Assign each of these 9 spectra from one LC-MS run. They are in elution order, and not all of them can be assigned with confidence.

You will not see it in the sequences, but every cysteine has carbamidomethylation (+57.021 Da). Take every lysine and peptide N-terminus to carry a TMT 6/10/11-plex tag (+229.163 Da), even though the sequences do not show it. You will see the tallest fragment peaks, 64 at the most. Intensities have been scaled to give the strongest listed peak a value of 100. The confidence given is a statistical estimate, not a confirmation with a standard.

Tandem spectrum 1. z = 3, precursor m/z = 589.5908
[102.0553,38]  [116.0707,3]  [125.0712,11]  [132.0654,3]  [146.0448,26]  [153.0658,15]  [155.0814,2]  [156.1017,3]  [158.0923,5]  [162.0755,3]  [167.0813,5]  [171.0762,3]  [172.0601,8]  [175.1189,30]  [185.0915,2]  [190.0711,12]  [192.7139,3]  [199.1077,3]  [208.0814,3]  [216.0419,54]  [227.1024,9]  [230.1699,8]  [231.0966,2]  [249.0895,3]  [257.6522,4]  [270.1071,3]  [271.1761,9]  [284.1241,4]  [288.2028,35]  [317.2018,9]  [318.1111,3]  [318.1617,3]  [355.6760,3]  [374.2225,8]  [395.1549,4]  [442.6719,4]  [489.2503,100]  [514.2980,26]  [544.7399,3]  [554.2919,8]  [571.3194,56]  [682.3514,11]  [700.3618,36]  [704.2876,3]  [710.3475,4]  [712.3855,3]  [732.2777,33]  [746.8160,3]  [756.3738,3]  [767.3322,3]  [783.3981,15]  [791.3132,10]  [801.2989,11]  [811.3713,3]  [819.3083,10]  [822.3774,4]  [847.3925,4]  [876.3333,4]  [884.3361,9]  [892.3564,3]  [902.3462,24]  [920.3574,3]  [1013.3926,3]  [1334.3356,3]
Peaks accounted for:
ion	m/z
E immonium	102.0553
int. GP	155.0814
y1-17	158.0923
y1	175.1189
int. PE-28	199.1077
Y(ph) immonium	216.0419
int. PE	227.1024
tag ion	230.1699
int. TM[Oxidation]	249.0895
y4^2+	257.6522
y2-17	271.1761
int. EGP	284.1241
y2	288.2028
b1	317.2018
b2	374.2225
b3	489.2503
y4	514.2980
y5-17	554.2919
y5	571.3194
y6-18	682.3514
y6	700.3618
a4	704.2876
b4	732.2777
y7-64	783.3981
a5	791.3132
b5-18	801.2989
b5	819.3083
y7	847.3925
b6-18	902.3462
b6	920.3574
Possible peptides:
1. SGDY[Phospho]STM[Oxidation]EGPELR (confidence 99%)
Elemental formula: C67[13C]4H113N17[15N]O30PS
Calculated monoisotopic mass: 1765.7433 Da
Organism: Homo sapiens

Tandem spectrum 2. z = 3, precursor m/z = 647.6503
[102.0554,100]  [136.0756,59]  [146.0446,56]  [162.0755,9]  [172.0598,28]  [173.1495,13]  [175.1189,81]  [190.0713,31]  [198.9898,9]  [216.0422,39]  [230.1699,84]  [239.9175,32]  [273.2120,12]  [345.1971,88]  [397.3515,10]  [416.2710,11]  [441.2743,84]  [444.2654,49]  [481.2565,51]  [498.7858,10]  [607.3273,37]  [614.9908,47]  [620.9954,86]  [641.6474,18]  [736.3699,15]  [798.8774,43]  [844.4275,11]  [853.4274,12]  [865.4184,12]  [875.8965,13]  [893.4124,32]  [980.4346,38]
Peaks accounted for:
ion	m/z
E immonium	102.0554
Y immonium	136.0756
y1	175.1189
Y(ph) immonium	216.0422
tag ion	230.1699
b1	345.1971
a2	416.2710
b2	444.2654
y5^2+	481.2565
b3	607.3273
parent-98^3+	614.9908
parent-18^3+	641.6474
b4	736.3699
y10^2+	798.8774
b5	865.4184
b6	980.4346
Possible peptides:
1. DVYEEDSY[Phospho]VKR (confidence 98%)
Elemental formula: C77[13C]8H132N17[15N]2O30P
Calculated monoisotopic mass: 1939.9334 Da
Organism: Homo sapiens

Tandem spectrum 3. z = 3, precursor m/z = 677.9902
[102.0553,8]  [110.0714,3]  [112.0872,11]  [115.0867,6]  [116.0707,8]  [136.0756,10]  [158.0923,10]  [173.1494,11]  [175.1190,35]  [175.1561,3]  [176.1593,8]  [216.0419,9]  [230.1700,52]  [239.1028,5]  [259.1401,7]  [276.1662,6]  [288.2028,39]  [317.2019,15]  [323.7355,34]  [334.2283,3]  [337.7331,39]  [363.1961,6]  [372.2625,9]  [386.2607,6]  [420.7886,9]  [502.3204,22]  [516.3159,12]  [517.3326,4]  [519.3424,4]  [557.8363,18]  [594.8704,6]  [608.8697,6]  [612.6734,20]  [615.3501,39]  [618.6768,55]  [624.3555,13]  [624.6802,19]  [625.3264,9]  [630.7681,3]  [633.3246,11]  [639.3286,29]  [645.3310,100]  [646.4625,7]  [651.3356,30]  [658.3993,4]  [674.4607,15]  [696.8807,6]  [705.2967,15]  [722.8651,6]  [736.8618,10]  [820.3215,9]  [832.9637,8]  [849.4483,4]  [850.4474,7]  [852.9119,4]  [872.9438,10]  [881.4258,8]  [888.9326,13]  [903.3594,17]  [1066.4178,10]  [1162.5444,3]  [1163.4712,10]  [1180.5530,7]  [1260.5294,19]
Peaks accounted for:
ion	m/z
R-17 immonium	112.0872
Y immonium	136.0756
y1-17	158.0923
y1	175.1190
Y(ph) immonium	216.0419
tag ion	230.1700
y2-17	259.1401
y2	276.1662
b1	317.2019
b2^2+	337.7331
y3	363.1961
b3^2+	386.2607
b5^2+	516.3159
b6-98^2+	557.8363
b7-98^2+	615.3501
y10-98^2+	630.7681
parent-98^3+	645.3310
a2	646.4625
b2	674.4607
y5	705.2967
b8-98^2+	736.8618
y6	820.3215
y7-98	903.3594
y8-98	1066.4178
y9-98	1163.4712
y10-98	1260.5294
Possible peptides:
1. SKPPYT[Phospho]DY[Phospho]VSTR (confidence 99%)
Elemental formula: C79[13C]8H138N18[15N]2O31P2
Calculated monoisotopic mass: 2030.9521 Da
Organism: Homo sapiens

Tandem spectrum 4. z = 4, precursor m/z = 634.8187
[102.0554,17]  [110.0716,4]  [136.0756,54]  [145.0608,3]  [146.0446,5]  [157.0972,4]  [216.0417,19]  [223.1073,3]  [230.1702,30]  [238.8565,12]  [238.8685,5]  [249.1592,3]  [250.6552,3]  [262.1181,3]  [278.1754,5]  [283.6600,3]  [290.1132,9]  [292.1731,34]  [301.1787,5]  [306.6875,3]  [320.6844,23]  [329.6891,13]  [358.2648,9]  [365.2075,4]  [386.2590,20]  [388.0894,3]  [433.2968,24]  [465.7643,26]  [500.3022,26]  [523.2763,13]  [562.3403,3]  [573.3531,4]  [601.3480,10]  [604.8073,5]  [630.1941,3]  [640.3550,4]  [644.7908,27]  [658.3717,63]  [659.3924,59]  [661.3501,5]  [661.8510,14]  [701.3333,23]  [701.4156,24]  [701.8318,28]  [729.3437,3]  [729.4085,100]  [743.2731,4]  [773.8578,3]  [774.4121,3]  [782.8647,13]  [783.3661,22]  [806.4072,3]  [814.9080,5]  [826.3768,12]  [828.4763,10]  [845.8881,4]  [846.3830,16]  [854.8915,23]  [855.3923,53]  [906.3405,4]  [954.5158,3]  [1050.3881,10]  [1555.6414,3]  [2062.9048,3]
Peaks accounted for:
ion	m/z
E immonium	102.0554
Y immonium	136.0756
int. GS	145.0608
int. VG	157.0972
Y(ph) immonium	216.0417
tag ion	230.1702
a2	358.2648
b2	386.2590
int. GSY[Phospho]	388.0894
y2	433.2968
y6^2+	465.7643
b3	500.3022
y7^2+	523.2763
y3	562.3403
a4	573.3531
b4	601.3480
y8^2+	604.8073
b5-18	640.3550
b5	658.3717
y4	659.3924
y9^2+	661.3501
a6	701.4156
b6	729.4085
y10-18^2+	773.8578
y5	774.4121
y10^2+	782.8647
y10^2+ M+1	783.3661
y11^2+	826.3768
b7	828.4763
y12-18^2+	845.8881
y12-17^2+	846.3830
y12^2+	854.8915
b9-18	954.5158
Possible peptides:
1. GVNTGAVGSY[Phospho]IYDRDPEGK (confidence 75%)
2. GVNTGAVGSYIY[Phospho]DRDPEGK (confidence 25%)
Positional isomers that this scan does not fully resolve.
Organism: Homo sapiens

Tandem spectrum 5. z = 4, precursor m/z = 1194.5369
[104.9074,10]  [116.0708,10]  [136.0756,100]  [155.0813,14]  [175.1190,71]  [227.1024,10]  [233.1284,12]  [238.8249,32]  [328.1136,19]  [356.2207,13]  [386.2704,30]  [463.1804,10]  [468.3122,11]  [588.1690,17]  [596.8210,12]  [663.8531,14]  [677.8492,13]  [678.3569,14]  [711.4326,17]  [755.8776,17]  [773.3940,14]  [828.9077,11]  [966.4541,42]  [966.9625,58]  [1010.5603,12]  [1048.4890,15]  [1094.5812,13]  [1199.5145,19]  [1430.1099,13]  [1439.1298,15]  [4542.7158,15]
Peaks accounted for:
ion	m/z
Y immonium	136.0756
int. GP	155.0813
y1	175.1190
int. PE	227.1024
int. PDD	328.1136
b4^2+	356.2207
b1	386.2704
b2-17	468.3122
b9^2+	677.8492
b9^2+ M+1	678.3569
b4	711.4326
b11-18^2+	755.8776
b12^2+	828.9077
y17^2+	966.4541
y17^2+ M+1	966.9625
b7	1094.5812
y10	1199.5145
Possible peptides:
1. RVPEYYGPYSSQYPDDY[Phospho]QYYPPGVRPESICSMPAYDR (confidence 25%)
2. RVPEYYGPYSSQY[Phospho]PDDYQYYPPGVRPESICSMPAYDR (confidence 20%)
3. RVPEYYGPYSSQYPDDYQYY[Phospho]PPGVRPESICSMPAYDR (confidence 20%)
4. RVPEYYGPYSSQYPDDYQY[Phospho]YPPGVRPESICSMPAYDR (confidence 10%)
Positional isomers that this scan does not fully resolve.

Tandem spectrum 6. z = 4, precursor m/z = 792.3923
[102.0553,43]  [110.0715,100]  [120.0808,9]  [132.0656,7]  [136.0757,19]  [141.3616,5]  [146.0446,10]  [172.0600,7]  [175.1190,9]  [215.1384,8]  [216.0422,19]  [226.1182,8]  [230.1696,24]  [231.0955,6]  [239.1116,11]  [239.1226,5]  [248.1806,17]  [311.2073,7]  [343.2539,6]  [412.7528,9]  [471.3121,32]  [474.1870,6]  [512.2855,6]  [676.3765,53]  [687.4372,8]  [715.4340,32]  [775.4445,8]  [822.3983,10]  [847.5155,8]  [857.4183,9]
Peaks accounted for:
ion	m/z
E immonium	102.0553
H immonium	110.0715
F immonium	120.0808
Y immonium	136.0757
y1	175.1190
Y(ph) immonium	216.0422
int. QP	226.1182
tag ion	230.1696
int. TE	231.0955
b1	343.2539
b2	471.3121
y6	676.3765
a4	687.4372
b4	715.4340
y7	775.4445
Possible peptides:
1. LQPFHSTELEDDAIY[Phospho]SVHVPAGLYR (confidence 60%)
2. LQPFHSTELEDDAIYS[Phospho]VHVPAGLYR (confidence 10%)
3. LQPFHS[Phospho]TELEDDAIYSVHVPAGLYR (confidence 10%)
4. LQPFHST[Phospho]ELEDDAIYSVHVPAGLYR (confidence 5%)
Positional isomers that this scan does not fully resolve.
Organism: Homo sapiens

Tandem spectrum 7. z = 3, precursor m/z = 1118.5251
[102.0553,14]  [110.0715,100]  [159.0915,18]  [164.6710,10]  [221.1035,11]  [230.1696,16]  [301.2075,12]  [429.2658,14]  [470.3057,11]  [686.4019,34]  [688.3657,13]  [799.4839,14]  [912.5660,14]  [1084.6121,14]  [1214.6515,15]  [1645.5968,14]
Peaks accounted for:
ion	m/z
E immonium	102.0553
H immonium	110.0715
W immonium	159.0915
tag ion	230.1696
b1	301.2075
b2	429.2658
b5	686.4019
b6	799.4839
b7	912.5660
b9	1084.6121
Possible peptides:
1. AQSLGLLGDEHWATDPDMYLQS[Phospho]PQSER (confidence 25%)
2. AQSLGLLGDEHWATDPDMY[Phospho]LQSPQSER (confidence 20%)
3. AQSLGLLGDEHWATDPDMYLQSPQS[Phospho]ER (confidence 10%)
Positional isomers that this scan does not fully resolve.

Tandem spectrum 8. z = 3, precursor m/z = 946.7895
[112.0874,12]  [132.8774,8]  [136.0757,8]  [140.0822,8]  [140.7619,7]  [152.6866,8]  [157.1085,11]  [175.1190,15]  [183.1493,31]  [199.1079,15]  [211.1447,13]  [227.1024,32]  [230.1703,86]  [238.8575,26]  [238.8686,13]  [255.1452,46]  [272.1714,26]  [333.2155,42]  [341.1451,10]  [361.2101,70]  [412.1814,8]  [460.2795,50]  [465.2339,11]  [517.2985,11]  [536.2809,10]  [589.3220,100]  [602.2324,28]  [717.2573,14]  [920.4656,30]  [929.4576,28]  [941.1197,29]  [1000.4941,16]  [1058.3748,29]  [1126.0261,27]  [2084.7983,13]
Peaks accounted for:
ion	m/z
R-17 immonium	112.0874
Y immonium	136.0757
y1-18	157.1085
y1	175.1190
int. PL-28	183.1493
int. TP	199.1079
int. PL	211.1447
int. EP	227.1024
tag ion	230.1703
y2-17	255.1452
y2	272.1714
a1	333.2155
int. PEN	341.1451
b1	361.2101
int. PENA	412.1814
b2	460.2795
b3	589.3220
y4	602.2324
y5	717.2573
b6	929.4576
parent-17^3+	941.1197
b7	1000.4941
y8	1058.3748
Possible peptides:
1. MVEPENAVTITPLRPEDDY[Phospho]SPR (confidence 80%)
2. MVEPENAVTITPLRPEDDYS[Phospho]PR (confidence 10%)
Positional isomers that this scan does not fully resolve.
Organism: Homo sapiens

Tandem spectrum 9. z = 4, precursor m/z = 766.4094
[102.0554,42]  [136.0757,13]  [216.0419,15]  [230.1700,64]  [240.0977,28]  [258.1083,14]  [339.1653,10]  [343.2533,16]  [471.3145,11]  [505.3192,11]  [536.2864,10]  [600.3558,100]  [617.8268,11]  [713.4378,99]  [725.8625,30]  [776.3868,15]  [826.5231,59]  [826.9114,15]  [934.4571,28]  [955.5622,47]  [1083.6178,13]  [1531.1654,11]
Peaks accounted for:
ion	m/z
E immonium	102.0554
Y immonium	136.0757
Y(ph) immonium	216.0419
tag ion	230.1700
int. QE-18	240.0977
int. QE	258.1083
b1	343.2533
b2	471.3145
y2	505.3192
b3	600.3558
y5^2+	617.8268
b4	713.4378
y7^2+	725.8625
y8^2+	776.3868
b5	826.5231
y9^2+	826.9114
b6	955.5622
b7	1083.6178
Possible peptides:
1. IQEIIEQLDVTTSEY[Phospho]EKEK (confidence 99%)
Elemental formula: C124[13C]12H224N26[15N]3O47P
Calculated monoisotopic mass: 3061.6081 Da
Organism: Homo sapiens

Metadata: The origin of the sample is Homo sapiens. The study examines tyrosine kinase signaling networks downstream of HER2 inhibition in HER2-positive breast cancer cells, using a HER2-targeting DARPin, to look for a common adaptive response program. Phosphotyrosine peptides were enriched and quantified label-free by LC-MS. Sample details: material: epithelial cells; health: HER2-positive breast cancer; extract: phosphotyrosine immunoprecipitation and IMAC phosphopeptide enrichment. Protease for the digest: trypsin. Acquisition: HCD on Q Exactive.